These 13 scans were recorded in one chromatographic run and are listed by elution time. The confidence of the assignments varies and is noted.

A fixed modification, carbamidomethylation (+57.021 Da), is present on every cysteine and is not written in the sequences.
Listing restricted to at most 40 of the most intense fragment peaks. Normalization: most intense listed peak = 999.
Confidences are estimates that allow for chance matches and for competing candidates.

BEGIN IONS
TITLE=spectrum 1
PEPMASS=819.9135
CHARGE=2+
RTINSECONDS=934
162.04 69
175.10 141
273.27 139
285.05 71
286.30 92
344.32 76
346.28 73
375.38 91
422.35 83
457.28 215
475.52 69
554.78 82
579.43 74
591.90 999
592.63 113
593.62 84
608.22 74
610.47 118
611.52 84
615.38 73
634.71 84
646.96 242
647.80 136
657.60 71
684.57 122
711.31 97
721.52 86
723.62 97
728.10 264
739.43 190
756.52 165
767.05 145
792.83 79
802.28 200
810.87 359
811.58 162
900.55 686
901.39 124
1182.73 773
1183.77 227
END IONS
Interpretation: ALSGQPGGAPGGKGEAER
P(correct): 90%
Mods: none | Monoisotopic mass: 1637.8121 Da | Cleavages seen: 6 of 17 | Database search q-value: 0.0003 | Measured neutral mass: 1637.812 Da | Order taken from the database: A1-L2, G4-Q5, P6-A9, P10-E15, A16-E17
Ion assignments: 175.10 is y1; 286.30 is y2-H2O; 375.38 is y3; 457.28 is b5; 591.90 is y13^2+; 646.96 is y14-H2O^2+; 684.57 is y15^2+; 721.52 is b9-H2O; 728.10 is y16^2+; 739.43 is b9; 810.87 is p-H2O^2+; 900.55 is y9; 901.39 is y9 13C; 1182.73 is y13; 1183.77 is y13 13C

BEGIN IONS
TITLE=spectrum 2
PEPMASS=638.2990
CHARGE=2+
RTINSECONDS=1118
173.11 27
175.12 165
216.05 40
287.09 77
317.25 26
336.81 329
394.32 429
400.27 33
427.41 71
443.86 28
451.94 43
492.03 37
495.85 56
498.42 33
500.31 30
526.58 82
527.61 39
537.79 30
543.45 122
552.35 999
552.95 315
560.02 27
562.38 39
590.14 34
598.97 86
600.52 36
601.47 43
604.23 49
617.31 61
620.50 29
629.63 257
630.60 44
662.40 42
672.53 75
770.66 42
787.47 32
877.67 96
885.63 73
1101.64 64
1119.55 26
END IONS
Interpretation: GDSNDDEVLRR
P(correct): 99%
Mods: none | Monoisotopic mass: 1274.5851 Da | Cleavages seen: 6 of 10 | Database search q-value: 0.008 | Measured neutral mass: 1274.583 Da | Order taken from the database: G1-D2, S3-N4, V8-R10
Ion assignments: 173.11 is b2; 175.12 is y1; 336.81 is y5^2+; 394.32 is y6^2+; 427.41 is y3-NH3; 451.94 is y7^2+; 526.58 is y4-NH3; 527.61 is y4-NH3 13C; 543.45 is y4; 552.35 is y9^2+; 604.23 is b6; 629.63 is p-H2O^2+; 672.53 is y5; 787.47 is y6; 885.63 is y7-NH3; 1101.64 is b10

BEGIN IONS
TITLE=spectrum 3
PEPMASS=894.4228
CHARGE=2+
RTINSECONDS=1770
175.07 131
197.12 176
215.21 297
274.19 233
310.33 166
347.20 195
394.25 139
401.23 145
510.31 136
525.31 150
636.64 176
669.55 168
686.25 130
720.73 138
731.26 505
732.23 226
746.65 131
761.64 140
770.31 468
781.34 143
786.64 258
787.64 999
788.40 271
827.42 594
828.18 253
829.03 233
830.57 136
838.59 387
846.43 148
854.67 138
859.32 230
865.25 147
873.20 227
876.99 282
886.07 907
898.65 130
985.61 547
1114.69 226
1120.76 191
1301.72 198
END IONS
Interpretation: ITLCGEESAGTGSNHVR
P(correct): 99%
Mods: only the fixed ones | Monoisotopic mass: 1786.8268 Da | Cleavages seen: 11 of 16 | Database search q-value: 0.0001 | Measured neutral mass: 1786.831 Da | Order taken from the database: I1-T2, C4-E6, G12-S13, N14-H15
Ion assignments: 175.07 is y1; 197.12 is b2-H2O; 215.21 is b2; 274.19 is y2; 310.33 is b3-H2O; 394.25 is y3-NH3; 525.31 is y4; 669.55 is y6; 731.26 is y14^2+; 770.31 is y7; 787.64 is y15^2+; 827.42 is y8; 898.65 is y9; 985.61 is y10; 1114.69 is y11

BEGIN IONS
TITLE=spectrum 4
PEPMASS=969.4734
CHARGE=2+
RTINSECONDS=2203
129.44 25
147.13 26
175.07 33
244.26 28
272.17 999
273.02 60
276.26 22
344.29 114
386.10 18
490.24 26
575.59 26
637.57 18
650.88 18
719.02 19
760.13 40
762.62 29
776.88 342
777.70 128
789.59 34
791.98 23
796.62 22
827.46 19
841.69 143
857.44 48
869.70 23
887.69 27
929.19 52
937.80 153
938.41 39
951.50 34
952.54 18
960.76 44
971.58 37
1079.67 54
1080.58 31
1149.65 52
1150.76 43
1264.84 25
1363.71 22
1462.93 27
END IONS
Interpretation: LSM[Oxidation]KVVDQETGEDLTEK
P(correct): 90%
Mods: oxidation on M3 | Monoisotopic mass: 1936.9299 Da | Cleavages seen: 8 of 16 | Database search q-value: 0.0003 | Measured neutral mass: 1936.932 Da | Order taken from the database: L1-S2, M3-K4, Q8-D13, L14-T15
Ion assignments: 129.44 is y1-H2O; 147.13 is y1; 276.26 is y2; 490.24 is y4; 789.59 is b7; 869.70 is y15^2+; 960.76 is p-H2O^2+; 1149.65 is y10; 1150.76 is y10 13C; 1264.84 is y11; 1363.71 is y12; 1462.93 is y13

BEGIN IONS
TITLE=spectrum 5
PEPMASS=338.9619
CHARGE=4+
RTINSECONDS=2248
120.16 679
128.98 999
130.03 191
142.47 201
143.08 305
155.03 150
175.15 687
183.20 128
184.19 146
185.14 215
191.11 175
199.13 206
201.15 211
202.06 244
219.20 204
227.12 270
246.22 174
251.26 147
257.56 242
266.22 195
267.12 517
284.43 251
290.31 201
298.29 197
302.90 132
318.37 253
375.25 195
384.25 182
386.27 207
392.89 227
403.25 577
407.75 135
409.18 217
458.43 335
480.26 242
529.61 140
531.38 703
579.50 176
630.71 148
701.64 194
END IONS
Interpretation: LKPEALAVKIDR
P(correct): 99%
Mods: none | Monoisotopic mass: 1351.8187 Da | Cleavages seen: 6 of 11 | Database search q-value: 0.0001 | Measured neutral mass: 1351.818 Da | Order taken from the database: L1-A5, A7-V8
Ion assignments: 175.15 is y1; 290.31 is y2; 386.27 is y3-NH3; 403.25 is y3; 407.75 is y7^2+; 531.38 is y4; 701.64 is y6

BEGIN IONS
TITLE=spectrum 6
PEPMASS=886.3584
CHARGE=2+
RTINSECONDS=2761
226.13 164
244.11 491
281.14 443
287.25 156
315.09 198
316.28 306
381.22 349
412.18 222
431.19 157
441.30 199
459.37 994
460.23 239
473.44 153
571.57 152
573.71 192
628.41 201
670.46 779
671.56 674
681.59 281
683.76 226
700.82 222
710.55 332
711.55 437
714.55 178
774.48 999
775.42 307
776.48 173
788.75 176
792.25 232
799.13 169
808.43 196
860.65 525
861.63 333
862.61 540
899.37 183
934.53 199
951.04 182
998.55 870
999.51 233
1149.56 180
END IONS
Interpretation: KDSGAPAM[Oxidation]PGGGGM[Oxidation]GGMDF
P(correct): 75%
Could also be: KDSGAPAM[Oxidation]PGGGGMGGM[Oxidation]DF, probability 15%
These differ only in where the modification sits.
Measured neutral mass: 1770.702 Da
Ion assignments, assuming the first: 226.13 is b2-H2O; 244.11 is b2; 281.14 is y2; 412.18 is y3; 431.19 is a5; 441.30 is b5-H2O; 459.37 is b5; 460.23 is b5 13C; 774.48 is b8; 775.42 is b8 13C; 998.55 is y11; 999.51 is y11 13C

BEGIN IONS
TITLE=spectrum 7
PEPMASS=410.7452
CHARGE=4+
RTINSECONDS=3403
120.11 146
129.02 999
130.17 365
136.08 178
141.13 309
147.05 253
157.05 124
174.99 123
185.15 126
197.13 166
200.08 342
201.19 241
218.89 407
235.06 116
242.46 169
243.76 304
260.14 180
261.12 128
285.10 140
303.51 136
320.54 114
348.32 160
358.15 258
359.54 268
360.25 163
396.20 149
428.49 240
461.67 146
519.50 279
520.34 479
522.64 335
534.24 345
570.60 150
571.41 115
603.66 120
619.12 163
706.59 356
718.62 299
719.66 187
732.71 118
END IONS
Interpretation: LKALMEVHPVYVLK
P(correct): 99%
Mods: none | Monoisotopic mass: 1638.9531 Da | Cleavages seen: 4 of 13 | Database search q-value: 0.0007 | Measured neutral mass: 1638.952 Da | Order taken from the database: L1-K2, A3-H8, P9-V10, V12-K14
Ion assignments: 136.08 is Imm-Y; 242.46 is b2; 359.54 is y3; 522.64 is y4; 603.66 is y5-H2O; 718.62 is y6

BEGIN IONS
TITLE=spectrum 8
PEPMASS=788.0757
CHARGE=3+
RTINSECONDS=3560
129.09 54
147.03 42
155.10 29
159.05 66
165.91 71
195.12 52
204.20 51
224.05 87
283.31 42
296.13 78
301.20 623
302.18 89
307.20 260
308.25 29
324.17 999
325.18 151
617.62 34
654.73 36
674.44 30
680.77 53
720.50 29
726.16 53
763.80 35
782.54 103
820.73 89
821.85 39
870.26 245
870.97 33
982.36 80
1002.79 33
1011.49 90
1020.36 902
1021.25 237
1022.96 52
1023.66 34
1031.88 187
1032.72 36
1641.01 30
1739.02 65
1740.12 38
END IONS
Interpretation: WHPGTNVGMGKDHTLFALVPGK
P(correct): 60%
Measured neutral mass: 2361.205 Da
Ion assignments: 129.09 is y1-H2O; 147.03 is y1; 204.20 is y2; 283.31 is y3-H2O; 296.13 is a2; 301.20 is y3; 307.20 is b2-NH3; 324.17 is b2; 617.62 is b17^3+; 680.77 is y20^3+; 726.16 is y21^3+; 782.54 is p-H2O^3+; 982.36 is b18^2+; 1011.49 is y20-H2O^2+ or y20-NH3^2+; 1020.36 is y20^2+; 1031.88 is b19^2+

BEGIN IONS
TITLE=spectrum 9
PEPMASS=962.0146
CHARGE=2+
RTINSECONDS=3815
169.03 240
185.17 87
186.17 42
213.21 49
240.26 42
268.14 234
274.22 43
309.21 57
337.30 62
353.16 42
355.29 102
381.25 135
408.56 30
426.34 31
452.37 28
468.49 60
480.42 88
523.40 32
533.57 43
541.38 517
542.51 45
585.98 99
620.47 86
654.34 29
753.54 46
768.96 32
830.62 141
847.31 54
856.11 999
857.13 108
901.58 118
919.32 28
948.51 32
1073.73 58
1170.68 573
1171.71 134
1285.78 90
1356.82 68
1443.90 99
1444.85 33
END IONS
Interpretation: IVPAVSADPGDAPISSSAIR
P(correct): 99%
Mods: none | Monoisotopic mass: 1922.0109 Da | Cleavages seen: 10 of 19 | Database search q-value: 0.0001 | Measured neutral mass: 1922.015 Da | Order taken from the database: I1-V2, P3-A4, G10-D11, P13-S15, S16-R20
Ion assignments: 185.17 is a2; 213.21 is b2; 381.25 is b4; 452.37 is a5; 480.42 is b5; 533.57 is y5; 585.98 is y12^2+; 620.47 is y6 or b7-H2O; 753.54 is b8; 830.62 is y8; 856.11 is y18^2+; 901.58 is y9; 1073.73 is y11; 1170.68 is y12; 1171.71 is y12 13C; 1285.78 is y13; 1356.82 is y14; 1443.90 is y15; 1444.85 is y15 13C

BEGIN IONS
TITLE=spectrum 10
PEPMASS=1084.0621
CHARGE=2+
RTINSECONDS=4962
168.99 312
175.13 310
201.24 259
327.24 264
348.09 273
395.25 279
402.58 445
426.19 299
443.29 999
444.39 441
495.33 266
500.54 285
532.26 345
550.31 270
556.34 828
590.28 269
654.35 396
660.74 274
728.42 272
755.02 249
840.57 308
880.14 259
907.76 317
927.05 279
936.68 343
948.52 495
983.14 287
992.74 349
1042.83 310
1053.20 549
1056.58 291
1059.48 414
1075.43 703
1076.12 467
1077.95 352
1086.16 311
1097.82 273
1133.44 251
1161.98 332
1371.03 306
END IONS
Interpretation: GKPASDQLDLAAEMLALPGNR
P(correct): 90%
Mods: none | Monoisotopic mass: 2166.1103 Da | Cleavages seen: 3 of 20 | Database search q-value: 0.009 | Measured neutral mass: 2166.110 Da | Order taken from the database: G1-A4, S5-L17, P18-N20
Ion assignments: 175.13 is y1; 426.19 is y4-NH3; 443.29 is y4; 556.34 is y5 or b6; 907.76 is y17^2+; 1075.43 is p-H2O^2+

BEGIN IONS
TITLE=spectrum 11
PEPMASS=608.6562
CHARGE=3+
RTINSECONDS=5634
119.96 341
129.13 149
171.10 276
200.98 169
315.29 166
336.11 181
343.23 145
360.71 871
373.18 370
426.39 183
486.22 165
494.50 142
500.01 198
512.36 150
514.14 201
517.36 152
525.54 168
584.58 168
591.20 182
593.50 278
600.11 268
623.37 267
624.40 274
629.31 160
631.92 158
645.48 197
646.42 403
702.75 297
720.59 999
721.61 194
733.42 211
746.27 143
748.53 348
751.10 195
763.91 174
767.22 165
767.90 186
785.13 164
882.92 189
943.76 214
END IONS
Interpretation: EFNLDLISTAPSVVYR
P(correct): 60%
Measured neutral mass: 1822.947 Da
Ion assignments: 119.96 is Imm-F; 360.71 is y6^2+; 373.18 is b3-H2O; 486.22 is b4-H2O; 517.36 is b9^2+; 623.37 is y5; 720.59 is y6; 721.61 is y6 13C

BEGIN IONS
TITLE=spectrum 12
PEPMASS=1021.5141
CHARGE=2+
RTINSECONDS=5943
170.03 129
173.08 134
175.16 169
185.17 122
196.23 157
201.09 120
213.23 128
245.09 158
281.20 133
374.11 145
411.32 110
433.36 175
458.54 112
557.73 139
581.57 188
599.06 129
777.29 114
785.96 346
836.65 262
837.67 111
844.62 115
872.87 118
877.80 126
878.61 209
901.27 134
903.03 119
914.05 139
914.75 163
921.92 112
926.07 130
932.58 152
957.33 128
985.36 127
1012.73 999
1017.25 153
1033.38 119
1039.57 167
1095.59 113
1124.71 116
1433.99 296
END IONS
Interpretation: EAGLTHDGLEAALALFEER
P(correct): 90%
Mods: none | Monoisotopic mass: 2041.0116 Da | Cleavages seen: 8 of 18 | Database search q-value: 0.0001 | Measured neutral mass: 2041.014 Da | Order taken from the database: G3-L4, D7-A12, L13-F16
Ion assignments: 173.08 is a2; 175.16 is y1; 201.09 is b2; 433.36 is y3; 581.57 is a6; 785.96 is y14^2+; 836.65 is y15^2+; 877.80 is y7; 921.92 is y17^2+; 957.33 is y18^2+; 1012.73 is p-H2O^2+; 1433.99 is y13

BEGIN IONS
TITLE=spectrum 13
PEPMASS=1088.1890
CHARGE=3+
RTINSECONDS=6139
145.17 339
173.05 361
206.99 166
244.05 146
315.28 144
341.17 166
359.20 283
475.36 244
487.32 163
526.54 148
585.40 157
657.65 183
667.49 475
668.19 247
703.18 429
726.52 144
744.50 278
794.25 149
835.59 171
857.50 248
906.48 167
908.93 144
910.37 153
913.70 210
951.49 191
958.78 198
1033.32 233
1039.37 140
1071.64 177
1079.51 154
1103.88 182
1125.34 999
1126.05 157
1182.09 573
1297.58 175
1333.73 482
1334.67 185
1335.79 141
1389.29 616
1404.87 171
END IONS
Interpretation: TAADQGEDLIALYDRLLAPSGDAASASDAGDGR
P(correct): 90%
Mods: none | Monoisotopic mass: 3261.5386 Da | Cleavages seen: 11 of 32 | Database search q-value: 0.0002 | Measured neutral mass: 3261.545 Da | Order taken from the database: T1-A2, A3-D4, G6-I10, A11-L12, D14-L17, P19-A23, S25-D28, A29-R33
Ion assignments: 145.17 is a2; 173.05 is b2; 244.05 is b3 or b5^2+; 341.17 is b4-H2O; 359.20 is b4; 475.36 is y5; 487.32 is b5; 667.49 is y15^2+; 703.18 is y16^2+; 835.59 is y9; 906.48 is y10; 951.49 is y20^2+; 1033.32 is y21^2+; 1125.34 is y23^2+; 1333.73 is y15; 1334.67 is y15 13C; 1404.87 is y16

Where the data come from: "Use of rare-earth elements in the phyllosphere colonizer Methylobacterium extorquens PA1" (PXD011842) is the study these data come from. The biological material was derived from Methylorubrum extorquens PA1. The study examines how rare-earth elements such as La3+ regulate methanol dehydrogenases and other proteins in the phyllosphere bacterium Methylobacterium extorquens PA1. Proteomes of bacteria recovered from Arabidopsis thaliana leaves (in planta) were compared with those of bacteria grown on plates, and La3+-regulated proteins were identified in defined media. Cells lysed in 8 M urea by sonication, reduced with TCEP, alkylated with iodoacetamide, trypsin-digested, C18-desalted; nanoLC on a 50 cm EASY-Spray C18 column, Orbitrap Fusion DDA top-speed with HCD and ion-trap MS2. Conditions of this sample: strain: PA1; material: bacterial cells. Protease for the digest: trypsin. The fragmentation method was HCD, and the measurements were made on Orbitrap Fusion. Low-resolution MS/MS; allow 0.5 m/z on fragment masses.